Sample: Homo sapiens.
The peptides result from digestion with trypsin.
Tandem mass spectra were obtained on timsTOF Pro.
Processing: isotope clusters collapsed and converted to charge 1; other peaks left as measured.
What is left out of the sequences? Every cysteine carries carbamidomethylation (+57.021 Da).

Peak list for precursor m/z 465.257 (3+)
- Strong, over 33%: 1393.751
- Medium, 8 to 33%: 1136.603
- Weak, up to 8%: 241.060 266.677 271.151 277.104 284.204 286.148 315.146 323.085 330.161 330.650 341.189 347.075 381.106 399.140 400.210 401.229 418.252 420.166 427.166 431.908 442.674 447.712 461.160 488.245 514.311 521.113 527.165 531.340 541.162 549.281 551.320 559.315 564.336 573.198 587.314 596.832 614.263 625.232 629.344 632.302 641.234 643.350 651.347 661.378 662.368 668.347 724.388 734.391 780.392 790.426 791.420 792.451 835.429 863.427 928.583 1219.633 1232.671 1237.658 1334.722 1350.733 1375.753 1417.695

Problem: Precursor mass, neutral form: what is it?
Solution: A neutral mass of 1392.749 Da follows from (m/z − 1.00728) × 3.

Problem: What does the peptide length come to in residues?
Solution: Its length is 11 residues.

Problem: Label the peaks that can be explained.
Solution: 341.189 -> b3-H2O+ | 401.229 -> y3-NH3+ | 418.252 -> y3+ | 488.245 -> b4+ | 514.311 -> y4-NH3+ | 531.340 -> y4+ | 559.315 -> a5+ | 587.314 -> b5+ | 643.350 -> y5-NH3+ | 734.391 -> b6+ | 790.426 -> y6-NH3+ | 835.429 -> a7+ | 863.427 -> b7+ | 1136.603 -> y9+ | 1219.633 -> b10+ | 1393.751 -> p+

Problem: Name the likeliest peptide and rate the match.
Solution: TRTEVFEISRR (confident)

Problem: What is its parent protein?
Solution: Platelet-derived growth factor subunit B (PDGFB, P01127), residues 99 to 109.

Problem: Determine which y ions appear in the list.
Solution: y3, y4 and y9.

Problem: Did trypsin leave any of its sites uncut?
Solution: Missed cleavage count: 2; located after R2 and R10.

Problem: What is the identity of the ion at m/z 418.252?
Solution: Assignment for m/z 418.252: y3+, i.e. the last 3 residues (SRR), charge 1+.